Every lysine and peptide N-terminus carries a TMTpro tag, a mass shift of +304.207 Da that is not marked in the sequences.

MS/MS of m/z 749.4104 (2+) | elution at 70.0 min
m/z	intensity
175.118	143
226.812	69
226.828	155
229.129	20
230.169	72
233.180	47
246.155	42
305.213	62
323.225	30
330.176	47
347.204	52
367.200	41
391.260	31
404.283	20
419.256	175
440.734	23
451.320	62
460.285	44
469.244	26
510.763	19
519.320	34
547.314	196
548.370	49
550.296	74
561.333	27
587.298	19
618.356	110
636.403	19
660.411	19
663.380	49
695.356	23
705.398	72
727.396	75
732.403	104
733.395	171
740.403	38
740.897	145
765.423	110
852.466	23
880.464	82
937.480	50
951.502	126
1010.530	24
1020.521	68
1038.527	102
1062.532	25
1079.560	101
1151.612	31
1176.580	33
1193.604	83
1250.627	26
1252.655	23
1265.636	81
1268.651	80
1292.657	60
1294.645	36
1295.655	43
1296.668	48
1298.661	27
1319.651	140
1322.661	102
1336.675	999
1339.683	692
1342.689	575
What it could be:
1) NQWFGTITAR - 99%
Chemical formula: C62[13C]7H105N17[15N]2O18
Intensity explained: 35%
Backbone bonds with an ion: 9 of 9
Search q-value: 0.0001
Neutral mass: 1496.806 Da
Fragment annotation: 175.118 [y1], 229.129 [y2-NH3], 246.155 [y2], 305.213 [tag ion], 330.176 [y3-NH3], 347.204 [y3], 391.260 [a1], 419.256 [b1], 460.285 [y4], 519.320 [a2], 547.314 [b2], 561.333 [y5], 618.356 [y6], 705.398 [a3], 733.395 [b3], 740.403 [p-H2O^2], 740.897 [p-NH3^2], 765.423 [y7], 852.466 [a4], 880.464 [b4], 937.480 [b5], 951.502 [y8], 1010.530 [a6], 1020.521 [b6-H2O], 1038.527 [b6], 1062.532 [y9-NH3], 1079.560 [y9], 1151.612 [b7], 1252.655 [b8]

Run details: Protease: trypsin. The instrument used was Orbitrap Fusion Lumos.